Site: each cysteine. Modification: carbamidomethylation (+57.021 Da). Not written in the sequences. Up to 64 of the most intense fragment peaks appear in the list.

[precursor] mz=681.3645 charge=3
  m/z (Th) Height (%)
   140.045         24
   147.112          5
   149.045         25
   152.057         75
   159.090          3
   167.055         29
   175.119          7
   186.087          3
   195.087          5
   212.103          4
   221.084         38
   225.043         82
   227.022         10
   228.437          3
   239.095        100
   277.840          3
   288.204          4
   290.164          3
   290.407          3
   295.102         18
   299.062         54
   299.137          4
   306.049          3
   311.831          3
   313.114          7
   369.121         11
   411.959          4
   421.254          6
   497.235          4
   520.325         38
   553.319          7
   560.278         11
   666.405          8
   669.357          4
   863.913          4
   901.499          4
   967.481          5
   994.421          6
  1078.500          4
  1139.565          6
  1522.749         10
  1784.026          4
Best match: HGLLVPNATTDQELQHLR (90%)
Elemental formula: C88H144N28O28 | Theoretical neutral mass: 2041.0705 Da | Mass error: +0.6 ppm | Protein match: Eukaryotic translation initiation factor 6 (eif-6, O62106) | Order not shown by the fragments: H1-G2, P6-T9, T10-E13, Q15-H16
Fragment annotation:
175.119  y_1 +R
288.204  y_2 +L
553.319  y_4 +QH
666.405  y_5 +L
1139.565  y_9
1522.749  y_13
195.087  b_2 +HG
421.254  b_4 +LL
520.325  b_5 +V
290.164  b_3-H2O

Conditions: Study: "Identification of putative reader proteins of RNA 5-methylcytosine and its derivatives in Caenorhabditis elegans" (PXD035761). Derived from Caenorhabditis elegans. The sample: material: whole worm lysate, RNA bait pulldown; time: gravid adult; medium: NGM plates with E. coli HB101. The protease used was trypsin. The peptides were measured on Q Exactive. Note that fragments of known charge are reported as if singly charged.